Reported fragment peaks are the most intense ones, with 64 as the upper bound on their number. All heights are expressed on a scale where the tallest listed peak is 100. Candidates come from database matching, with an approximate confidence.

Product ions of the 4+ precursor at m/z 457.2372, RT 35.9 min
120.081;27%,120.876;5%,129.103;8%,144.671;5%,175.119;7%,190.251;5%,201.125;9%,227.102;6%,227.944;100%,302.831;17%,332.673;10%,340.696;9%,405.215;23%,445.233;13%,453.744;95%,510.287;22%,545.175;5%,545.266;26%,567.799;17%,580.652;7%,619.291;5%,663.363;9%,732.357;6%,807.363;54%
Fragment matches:
120.08 imm. F
175.12 y(1)
227.10 PE internal
302.83 y(7)^3
340.70 y(5)^2
405.22 y(6)^2
445.23 y(7)-17^2
453.74 y(7)^2
510.29 y(8)^2
545.27 b(5)
567.80 y(9)^2
663.36 y(5)-17
807.36 b(7)
Sequence: STRAEFDLPEYSVRR, 99%
Chemical formula: C79H124N24O26 | Mass error: +4.3 ppm | Bond coverage: 7 of 14 | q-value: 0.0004 | From protein: Sorting nexin-30 (GW7_09551, G5BWR3) | Taxon: Heterocephalus glaber | Precursor neutral mass: 1824.920 Da

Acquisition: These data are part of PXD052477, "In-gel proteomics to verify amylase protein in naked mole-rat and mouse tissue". The study covers Mus musculus and Heterocephalus glaber. Sample conditions: extract: in-gel tryptic digest. enzyme=trypsin. MS instrument: Orbitrap Exploris 480 | fragmentation: HCD.